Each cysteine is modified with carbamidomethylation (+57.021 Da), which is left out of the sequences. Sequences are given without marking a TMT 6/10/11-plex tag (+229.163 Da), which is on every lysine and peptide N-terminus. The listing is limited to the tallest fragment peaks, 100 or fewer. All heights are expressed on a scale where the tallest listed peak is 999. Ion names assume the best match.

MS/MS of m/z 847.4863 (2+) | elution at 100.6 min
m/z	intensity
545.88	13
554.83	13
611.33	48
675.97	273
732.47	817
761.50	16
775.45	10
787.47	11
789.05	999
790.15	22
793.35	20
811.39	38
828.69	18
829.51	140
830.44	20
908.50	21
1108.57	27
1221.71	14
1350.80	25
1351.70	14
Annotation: 908.50 (b(6)), 1108.57 (b(8) +SL), 1221.71 (b(9) +L), 1350.80 (b(10) +E)
Proposed sequence: LTGMEFSLLELLV 0.90
Modifications: only the fixed ones
Molecular formula: C76[13C]4H133N14[15N]O22S
Measured neutral mass: 1692.958 Da
Specificity: one end was not made by the enzyme
Order taken from the database: L1-F6, S7-L8, L11-V13

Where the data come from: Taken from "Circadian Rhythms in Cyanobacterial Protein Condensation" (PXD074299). Origin (species): Synechococcus elongatus PCC 7942 = FACHB-805. Recorded for this sample: strain: PCC 7942; time: dawn; extract: insoluble pellet fraction. The proteins had been digested by trypsin. The peptide ions were fragmented by CID; the mass spectrometer was Orbitrap Fusion Lumos. Fragment m/z values are accurate only to about 0.5.